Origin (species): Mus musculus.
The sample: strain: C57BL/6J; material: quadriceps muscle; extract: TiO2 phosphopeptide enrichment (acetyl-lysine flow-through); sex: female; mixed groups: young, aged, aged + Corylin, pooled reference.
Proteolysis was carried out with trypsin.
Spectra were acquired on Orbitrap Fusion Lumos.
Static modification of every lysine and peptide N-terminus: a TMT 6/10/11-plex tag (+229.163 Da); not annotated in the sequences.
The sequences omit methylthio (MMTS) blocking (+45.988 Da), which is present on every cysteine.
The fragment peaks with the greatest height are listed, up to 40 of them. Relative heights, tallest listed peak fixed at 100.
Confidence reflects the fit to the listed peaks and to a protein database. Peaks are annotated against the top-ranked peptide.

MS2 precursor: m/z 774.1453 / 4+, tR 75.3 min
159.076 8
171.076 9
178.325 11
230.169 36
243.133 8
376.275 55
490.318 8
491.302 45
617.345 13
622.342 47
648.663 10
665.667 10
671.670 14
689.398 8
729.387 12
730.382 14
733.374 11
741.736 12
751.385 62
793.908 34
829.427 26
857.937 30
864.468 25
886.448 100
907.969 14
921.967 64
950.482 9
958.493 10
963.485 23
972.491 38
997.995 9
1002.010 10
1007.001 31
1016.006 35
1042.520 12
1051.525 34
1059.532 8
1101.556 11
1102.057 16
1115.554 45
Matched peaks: 376.275 is y1 +K | 491.302 is y2 +N(deam) | 622.342 is y3 +M | 751.385 is y4 +E | 864.468 is y5 +I | 730.382 is b4 | 1059.532 is b7 +ISE | 729.387 is b10^2+ +RLE | 793.908 is b11^2+ +E | 829.427 is b12^2+ +A | 857.937 is b13^2+ +G | 886.448 is b14^2+ +G | 921.967 is b15^2+ +A | 972.491 is b16^2+ +T | 1016.006 is b17^2+ +S | 1051.525 is b18^2+ +A | 1115.554 is b19^2+ +Q | 733.374 is y4-18 | 963.485 is b16-18^2+ | 1007.001 is b17-18^2+ | 1042.520 is b18-18^2+ | 159.076 is int. SA | 243.133 is int. LE | 230.169 is cleaved tag
Likeliest peptide: ELEEISERLEEAGGATSAQIEMN(deam)K
Reliability: 0.99
PTMs: deamidation on N23 | Chemical formula: C124[13C]8H219N31[15N]2O49S | Error: -2.2 ppm | Bonds covered: 16 of 23 | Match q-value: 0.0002 | Residues whose order the peaks leave open: E1-E4, I5-E7, R8-E10